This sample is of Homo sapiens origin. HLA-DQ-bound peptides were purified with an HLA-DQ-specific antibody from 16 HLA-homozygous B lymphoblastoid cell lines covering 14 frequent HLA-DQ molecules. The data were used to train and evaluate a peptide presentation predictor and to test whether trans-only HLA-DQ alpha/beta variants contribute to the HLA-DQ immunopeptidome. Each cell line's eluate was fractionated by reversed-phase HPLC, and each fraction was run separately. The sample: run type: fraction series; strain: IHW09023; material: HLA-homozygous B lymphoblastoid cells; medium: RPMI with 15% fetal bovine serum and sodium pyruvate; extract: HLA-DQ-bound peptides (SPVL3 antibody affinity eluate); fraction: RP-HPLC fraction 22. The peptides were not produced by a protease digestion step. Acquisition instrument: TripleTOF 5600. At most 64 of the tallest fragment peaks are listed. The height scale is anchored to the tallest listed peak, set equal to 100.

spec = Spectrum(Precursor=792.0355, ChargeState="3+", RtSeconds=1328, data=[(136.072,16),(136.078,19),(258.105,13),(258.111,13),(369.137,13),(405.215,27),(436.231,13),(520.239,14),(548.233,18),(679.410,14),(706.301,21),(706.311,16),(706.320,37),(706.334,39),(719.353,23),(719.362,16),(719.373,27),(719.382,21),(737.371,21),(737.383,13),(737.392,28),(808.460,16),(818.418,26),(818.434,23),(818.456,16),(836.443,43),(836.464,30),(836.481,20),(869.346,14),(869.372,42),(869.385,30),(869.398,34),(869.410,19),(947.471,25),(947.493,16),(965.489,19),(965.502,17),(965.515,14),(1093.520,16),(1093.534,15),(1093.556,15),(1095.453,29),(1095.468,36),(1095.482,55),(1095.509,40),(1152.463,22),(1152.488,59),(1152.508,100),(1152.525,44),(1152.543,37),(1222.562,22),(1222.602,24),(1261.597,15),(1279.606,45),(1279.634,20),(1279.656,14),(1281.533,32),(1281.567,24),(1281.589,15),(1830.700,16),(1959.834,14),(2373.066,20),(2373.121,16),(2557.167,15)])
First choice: EPRAPWVEQEGPEYWDRET
Conf.: 0.99
Close rivals: none in contention
Elemental formula: C106H148N28O35
Monoisotopic mass: 2373.0662 Da
Precursor mass error: +7.8 ppm
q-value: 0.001
Organism: Homo sapiens
Order not fixed by the main ion series: E1-W6, P12-E13, R17-T19
Matched peaks:
| m/z | ion |
|---|---|
| 405.215 | y3 |
| 520.239 | y4 |
| 706.311 | y5 |
| 869.385 | y6 |
| 1095.468 | y8 |
| 548.233 | y8²⁺ |
| 1152.488 | y9 |
| 1281.533 | y10 |
| 737.371 | b6 |
| 836.443 | b7 |
| 965.489 | b8 |
| 1093.534 | b9 |
| 1222.602 | b10 |
| 1279.606 | b11 |
| 436.231 | b4-H2O |
| 719.362 | b6-H2O |
| 818.434 | b7-H2O |
| 947.471 | b8-H2O |
| 1261.597 | b11-H2O |
| 136.078 | imm. Y |